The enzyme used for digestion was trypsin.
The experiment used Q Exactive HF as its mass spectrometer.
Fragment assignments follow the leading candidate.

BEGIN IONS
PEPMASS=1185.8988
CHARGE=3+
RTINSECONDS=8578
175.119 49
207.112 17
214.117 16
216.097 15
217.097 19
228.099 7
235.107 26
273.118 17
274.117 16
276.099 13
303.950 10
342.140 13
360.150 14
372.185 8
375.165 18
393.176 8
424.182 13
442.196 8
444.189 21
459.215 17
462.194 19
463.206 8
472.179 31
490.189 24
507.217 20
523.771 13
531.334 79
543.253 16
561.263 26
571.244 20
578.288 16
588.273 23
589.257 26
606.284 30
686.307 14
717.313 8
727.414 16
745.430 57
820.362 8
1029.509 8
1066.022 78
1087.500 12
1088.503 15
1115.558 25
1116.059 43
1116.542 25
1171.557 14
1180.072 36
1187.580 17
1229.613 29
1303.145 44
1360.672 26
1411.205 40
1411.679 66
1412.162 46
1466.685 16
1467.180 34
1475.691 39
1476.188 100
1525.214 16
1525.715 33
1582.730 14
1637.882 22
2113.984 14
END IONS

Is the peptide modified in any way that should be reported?
No reportable modification.

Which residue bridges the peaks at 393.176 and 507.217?
Observed 114.041, residue mass 114.043, matched to asparagine (N).

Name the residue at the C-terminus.
Arginine, symbol R.

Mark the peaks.
175.119 y1 | 531.334 y4 | 745.430 y6 | 523.771 y8++ | 1066.022 y17++ | 1115.558 y18++ | 1180.072 y19++ | 1229.613 y20++ | 1303.145 y21++ | 1360.672 y22++ | 1475.691 y24++ | 1525.214 y25++ | 235.107 b2 | 393.176 b4 | 507.217 b5 | 606.284 b6 | 727.414 y6-H2O | 1029.509 y8-NH3 | 2113.984 y17-NH3 | 1171.557 y19-NH3++ | 1466.685 y24-H2O++ | 1467.180 y24-NH3++ | 217.097 b2-H2O | 274.117 b3-H2O | 375.165 b4-H2O | 490.189 b5-NH3 | 588.273 b6-H2O | 589.257 b6-NH3 | 717.313 b7-H2O | 207.112 a2 | 578.288 a6 | 214.117 NV internal | 216.097 TN internal | 273.118 GTN internal | 360.150 SGTN internal | 372.185 GTNV internal | 444.189 PSQM internal | 543.253 LENW internal | 1116.059 y18++ 13C | 1476.188 y24++ 13C | 1525.715 y25++ 13C

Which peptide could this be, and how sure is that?
FSGTNVETDFVEVPSQMLENWVWDVDSLRR
Reliability: 0.99